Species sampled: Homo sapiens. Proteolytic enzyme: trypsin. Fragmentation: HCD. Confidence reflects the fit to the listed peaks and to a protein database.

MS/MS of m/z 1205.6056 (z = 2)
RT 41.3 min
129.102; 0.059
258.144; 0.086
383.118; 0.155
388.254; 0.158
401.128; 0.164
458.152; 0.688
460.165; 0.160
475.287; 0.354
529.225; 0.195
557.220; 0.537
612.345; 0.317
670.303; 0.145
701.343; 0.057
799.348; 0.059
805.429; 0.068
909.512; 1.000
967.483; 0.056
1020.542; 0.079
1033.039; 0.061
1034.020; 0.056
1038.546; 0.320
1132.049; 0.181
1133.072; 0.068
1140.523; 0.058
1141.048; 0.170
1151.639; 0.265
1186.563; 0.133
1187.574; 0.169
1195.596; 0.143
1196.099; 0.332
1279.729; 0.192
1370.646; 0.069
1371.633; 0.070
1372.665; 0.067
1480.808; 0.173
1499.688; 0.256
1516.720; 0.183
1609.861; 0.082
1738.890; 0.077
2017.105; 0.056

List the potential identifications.
- (ac)-DSTGGVLEESNKIEPSLHSLQK - high, 99%

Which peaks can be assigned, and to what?
388.254 is y3 | 475.287 is y4 | 612.345 is y5 | 909.512 is y8 | 1038.546 is y9 | 1151.639 is y10 | 1279.729 is y11 | 1480.808 is y13 | 1609.861 is y14 | 805.429 is y14^2+ | 1738.890 is y15 | 1033.039 is y19^2+ | 460.165 is b5 | 1372.665 is b13 | 129.102 is y1-H2O | 258.144 is y2-NH3 | 1020.542 is y9-H2O

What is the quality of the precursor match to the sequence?
The deviation from the calculated m/z of 1205.6085 is -2.4 ppm.